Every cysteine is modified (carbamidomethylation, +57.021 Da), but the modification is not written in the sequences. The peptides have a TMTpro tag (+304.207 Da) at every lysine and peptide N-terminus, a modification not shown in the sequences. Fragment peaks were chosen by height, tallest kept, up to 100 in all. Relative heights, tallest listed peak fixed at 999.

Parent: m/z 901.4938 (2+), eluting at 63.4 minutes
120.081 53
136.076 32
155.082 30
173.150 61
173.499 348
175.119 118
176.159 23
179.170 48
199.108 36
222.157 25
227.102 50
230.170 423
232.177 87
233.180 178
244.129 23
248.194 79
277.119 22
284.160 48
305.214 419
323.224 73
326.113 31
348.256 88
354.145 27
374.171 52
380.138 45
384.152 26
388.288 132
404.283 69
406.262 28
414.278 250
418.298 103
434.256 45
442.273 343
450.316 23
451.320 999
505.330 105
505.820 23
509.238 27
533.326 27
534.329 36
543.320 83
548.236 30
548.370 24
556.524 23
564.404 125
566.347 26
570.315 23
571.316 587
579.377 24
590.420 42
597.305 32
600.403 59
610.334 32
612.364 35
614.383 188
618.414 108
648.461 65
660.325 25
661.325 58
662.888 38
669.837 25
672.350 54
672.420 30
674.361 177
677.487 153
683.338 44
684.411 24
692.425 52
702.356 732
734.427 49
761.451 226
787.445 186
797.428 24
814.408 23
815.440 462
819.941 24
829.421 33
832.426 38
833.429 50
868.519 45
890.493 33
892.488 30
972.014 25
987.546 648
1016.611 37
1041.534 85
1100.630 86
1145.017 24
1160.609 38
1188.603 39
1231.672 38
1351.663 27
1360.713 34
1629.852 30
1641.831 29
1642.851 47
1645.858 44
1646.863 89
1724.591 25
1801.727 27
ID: HEMLPEFYK (0.99)
Molecular formula: C72[13C]14H130N14[15N]4O21S
Calculated monoisotopic mass: 1800.9730 Da
Explained intensity: 59%
Protein's organism: Rattus norvegicus
Precursor neutral mass: 1800.973 Da
What each peak is: 451.32 y(1), 614.38 y(2), 761.45 y(3), 890.49 y(4), 987.55 y(5), 1100.63 y(6), 1231.67 y(7), 1360.71 y(8), 442.27 b(1), 571.32 b(2), 702.36 b(3), 815.44 b(4), 1041.53 b(6), 1188.60 b(7), 1351.66 b(8), 672.35 y(8)-NH3^2, 797.43 b(4)-H2O, 414.28 a(1), 543.32 a(2), 674.36 a(3), 787.45 a(4), 1160.61 a(7), 892.49 p-H2O^2, 199.11 int PE-CO, 227.10 int PE, 277.12 int EF, 374.17 int EML, 120.08 imm. F, 136.08 imm. Y, 305.21 whole tag

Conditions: The specimen is from Rattus norvegicus. Sample details: material: whole brain. The protease here was trypsin. Instrument used: Orbitrap Fusion. Fragmentation used: HCD.